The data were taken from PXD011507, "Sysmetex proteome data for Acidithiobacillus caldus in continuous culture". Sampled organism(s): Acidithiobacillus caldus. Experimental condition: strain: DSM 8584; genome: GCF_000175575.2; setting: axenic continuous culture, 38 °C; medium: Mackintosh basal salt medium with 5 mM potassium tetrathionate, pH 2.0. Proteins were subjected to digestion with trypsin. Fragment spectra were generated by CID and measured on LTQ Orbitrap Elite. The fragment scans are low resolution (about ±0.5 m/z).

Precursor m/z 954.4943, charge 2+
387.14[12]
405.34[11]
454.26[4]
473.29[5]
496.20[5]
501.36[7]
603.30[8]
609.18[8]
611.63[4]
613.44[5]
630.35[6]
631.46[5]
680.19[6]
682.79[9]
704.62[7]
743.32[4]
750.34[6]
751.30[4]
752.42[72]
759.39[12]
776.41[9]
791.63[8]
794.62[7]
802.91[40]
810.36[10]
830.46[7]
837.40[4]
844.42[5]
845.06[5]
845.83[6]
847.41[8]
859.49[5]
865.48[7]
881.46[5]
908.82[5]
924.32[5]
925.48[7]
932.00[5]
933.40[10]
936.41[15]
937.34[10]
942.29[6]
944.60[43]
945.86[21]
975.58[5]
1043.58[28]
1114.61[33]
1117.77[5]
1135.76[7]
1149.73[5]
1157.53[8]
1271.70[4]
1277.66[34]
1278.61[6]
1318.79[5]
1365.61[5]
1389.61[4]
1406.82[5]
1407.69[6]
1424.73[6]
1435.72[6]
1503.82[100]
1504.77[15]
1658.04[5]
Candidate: FGVTPEYAVNAEELQIK (0.99)
Theoretical neutral mass: 1906.9676 Da
Error: +3.4 ppm
Share of listed intensity explained: 66%
Bonds covered: 11 of 16
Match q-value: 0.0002
Neutral mass: 1906.974 Da
Order not fixed by the main ion series: F1-V3, L14-K17
Assignments:
b4-H2O	387.14
b4	405.34
y4	501.36
a6	603.30
y5	630.35
y13(2+)	752.42
y6	759.39
b7-H2O	776.41
y14(2+)	802.91
y7	830.46
a8	837.40
b8-H2O	847.41
b8	865.48
a9	936.41
y8	944.60
y9	1043.58
y10	1114.61
y11	1277.66
b12	1278.61
y12	1406.82
b13	1407.69
y13	1503.82
y13 iso1	1504.77